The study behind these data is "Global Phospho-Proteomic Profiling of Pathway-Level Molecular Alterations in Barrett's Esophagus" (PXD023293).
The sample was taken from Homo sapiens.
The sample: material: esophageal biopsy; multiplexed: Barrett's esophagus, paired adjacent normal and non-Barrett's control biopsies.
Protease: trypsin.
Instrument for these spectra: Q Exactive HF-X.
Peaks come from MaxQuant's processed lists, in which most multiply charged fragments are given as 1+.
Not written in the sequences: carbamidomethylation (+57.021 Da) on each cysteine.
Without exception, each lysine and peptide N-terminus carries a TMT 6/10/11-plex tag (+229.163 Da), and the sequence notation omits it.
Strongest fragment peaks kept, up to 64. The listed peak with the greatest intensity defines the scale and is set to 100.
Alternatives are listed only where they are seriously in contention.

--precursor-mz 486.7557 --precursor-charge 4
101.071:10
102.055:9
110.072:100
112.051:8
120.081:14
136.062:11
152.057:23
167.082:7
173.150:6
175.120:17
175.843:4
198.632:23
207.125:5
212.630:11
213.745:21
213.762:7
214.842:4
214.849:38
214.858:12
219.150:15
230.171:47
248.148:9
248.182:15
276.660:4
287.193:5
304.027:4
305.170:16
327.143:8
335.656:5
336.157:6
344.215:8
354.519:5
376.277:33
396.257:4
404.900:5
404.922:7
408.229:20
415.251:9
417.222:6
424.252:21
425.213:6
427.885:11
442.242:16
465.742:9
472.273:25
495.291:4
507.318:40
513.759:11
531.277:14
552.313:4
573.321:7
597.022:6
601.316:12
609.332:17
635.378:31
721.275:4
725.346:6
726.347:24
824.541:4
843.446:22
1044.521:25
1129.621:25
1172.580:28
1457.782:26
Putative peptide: GHAGGPHSNQHQMK [high]
PTMs: only the fixed ones; Molecular formula: C76[13C]8H132N26[15N]2O23S; Monoisotopic mass: 1942.9950 Da; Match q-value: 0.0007; From protein: Dystrobrevin beta (DTNB, O60941); Taxon: Homo sapiens; Observed mass: 1942.994 Da
Interpreted peaks:
  101.07 Imm-Q
  110.07 Imm-H
  212.63 b2++
  230.17 tag ion
  248.15 b3++
  276.66 b4++
  287.19 b1
  305.17 b5++
  376.28 y1
  396.26 a2
  424.25 b2
  442.24 y5-NH3++
  465.74 b8++
  495.29 b3
  507.32 y2
  513.76 b9-H2O++
  552.31 b4
  609.33 b5
  635.38 y3
  843.45 b7
  1044.52 b9
  1172.58 b10